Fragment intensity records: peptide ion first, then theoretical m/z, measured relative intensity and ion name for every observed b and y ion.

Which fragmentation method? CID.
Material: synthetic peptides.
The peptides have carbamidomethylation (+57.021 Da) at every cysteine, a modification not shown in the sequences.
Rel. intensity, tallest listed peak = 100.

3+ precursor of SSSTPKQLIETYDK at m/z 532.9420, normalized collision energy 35
175.071/7[b2+] 213.105/1[y3++]
262.103/4[b3+] 262.140/4[y2+]
294.653/1[b6++] 328.150/5[y5++]
358.682/9[b7++] 363.151/5[b4+]
384.692/12[y6++] 415.224/30[b8++]
425.203/11[y3+] 441.234/7[y7++]
460.204/3[b5+] 471.766/46[b9++]
505.264/8[y8++] 526.251/26[y4+]
569.311/3[y9++] 586.812/7[b11++]
588.299/3[b6+] 617.838/32[y10++]
655.293/100[y5+] 668.343/13[b12++]
668.361/13[y11++] 711.877/72[y12++]
716.357/19[b7+] 725.857/4[b13++]
755.393/3[y13++] 768.377/23[y6+]
829.441/39[b8+] 881.461/5[y7+]
942.525/6[b9+] 1009.520/1[y8+]
1071.568/1[b10+]

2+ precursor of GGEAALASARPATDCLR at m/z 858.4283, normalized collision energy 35
244.093/1[b3+] 288.203/1[y2+]
315.130/2[b4+] 386.167/3[b5+]
448.234/54[y3+] 491.259/1[b11++]
494.753/1[y8++] 499.251/3[b6+]
530.272/2[y9++] 563.261/3[y4+]
570.288/5[b7+] 573.788/2[y10++]
577.302/1[b13++] 609.306/2[y11++]
657.320/3[b8+] 664.308/2[y5+]
665.848/3[y12++] 701.367/3[y13++]
728.357/3[b9+] 735.345/3[y6+]
736.886/51[y14++] 771.372/2[b16++]
801.407/3[y15++] 829.918/2[y16++]
832.398/47[y7+] 884.458/20[b10+]
981.511/1[b11+] 988.499/2[y8+]
1052.548/3[b12+] 1059.536/2[y9+]
1146.568/1[y10+] 1153.596/5[b13+]
1217.606/2[y11+] 1268.623/100[b14+]
1330.690/1[y12+] 1428.654/3[b15+]
1472.764/1[y14+] 1541.738/10[b16+]

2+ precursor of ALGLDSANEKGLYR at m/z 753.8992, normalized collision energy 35
242.150/6[b3+] 338.182/8[y2+]
355.234/3[b4+] 440.238/3[y7++]
451.266/5[y3+] 470.261/8[b5+]
500.259/1[b10++] 508.288/36[y4+]
519.272/26[y9++] 557.293/2[b6+]
576.786/14[y10++] 585.312/3[b12++]
628.330/4[b7+] 633.328/17[y11++]
636.383/30[y5+] 661.839/100[y12++]
666.843/1[b13++] 718.381/24[y13++]
742.373/2[b8+] 765.425/10[y6+]
871.416/9[b9+] 879.468/33[y7+]
950.505/19[y8+] 999.511/5[b10+]
1037.537/60[y9+] 1056.532/4[b11+]
1152.564/45[y10+] 1169.616/7[b12+]
1265.648/3[y11+] 1322.670/12[y12+]
1332.679/6[b13+]

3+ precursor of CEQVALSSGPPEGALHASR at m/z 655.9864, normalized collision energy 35
235.627/3[y4++] 262.151/7[y2+]
290.081/8[b2+] 292.169/2[y5++]
327.688/1[y6++] 333.188/5[y3+]
356.198/3[y7++] 418.139/20[b3+]
420.720/1[y8++] 469.246/3[y9++]
470.247/8[y4+] 517.208/16[b4+]
517.773/56[y10++] 546.283/46[y11++]
583.331/9[y5+] 588.245/16[b5+]
589.799/39[y12++] 633.315/90[y13++]
689.857/53[y14++] 701.329/18[b6+]
711.390/5[y7+] 725.376/100[y15++]
774.910/47[y16++] 788.361/11[b7+]
817.386/6[b16++] 838.939/66[y17++]
840.432/9[y8+] 852.904/4[b17++]
875.393/8[b8+] 896.420/4[b18++]
903.461/4[y18++] 932.414/4[b9+]
937.485/11[y9+] 1029.467/1[b10+]
1034.538/5[y10+] 1091.559/1[y11+]
1126.520/1[b11+] 1178.591/1[y12+]
1255.562/1[b12+] 1265.623/1[y13+]

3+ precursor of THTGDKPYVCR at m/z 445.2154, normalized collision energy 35
168.078/1[y2++] 175.119/2[y1+]
199.095/1[b4++] 239.114/37[b2+]
256.609/2[b5++] 299.144/1[y4++]
320.656/1[b6++] 335.150/3[y2+]
340.162/7[b3+] 347.671/45[y5++]
369.182/2[b7++] 397.183/4[b4+]
411.718/34[y6++] 469.232/1[y7++]
497.742/34[y8++] 500.248/2[b9++]
512.210/5[b5+] 548.266/100[y9++]
580.264/4[b10++] 597.281/5[y4+]
640.305/9[b6+] 694.334/14[y5+]
737.358/1[b7+] 822.429/1[y6+]
937.456/1[y7+]

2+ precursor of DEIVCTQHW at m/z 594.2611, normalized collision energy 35
205.097/6[y1+] 245.077/49[b2+]
286.135/1[y4++] 342.156/10[y2+]
358.161/67[b3+] 366.150/1[y5++]
415.684/3[y6++] 457.229/44[b4+]
470.215/9[y3+] 472.226/32[y7++]
492.216/6[b8++] 536.748/4[y8++]
571.262/46[y4+] 617.260/12[b5+]
718.308/6[b6+] 731.293/100[y5+]
830.361/99[y6+] 846.366/6[b7+]
943.445/30[y7+] 983.425/11[b8+]

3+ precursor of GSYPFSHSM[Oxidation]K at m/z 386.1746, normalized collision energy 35
145.061/6[b2+] 147.113/1[y1+]
191.094/1[y3++] 303.139/1[y5++]
308.124/2[b3+] 376.673/2[y6++]
405.177/1[b4+] 425.200/75[y7++]
432.188/1[b8++] 505.705/1[b9++]
506.731/100[y8++] 518.239/1[y4+]
550.247/1[y9++] 552.245/1[b5+]
605.271/1[y5+] 752.340/1[y6+]
863.368/1[b8+]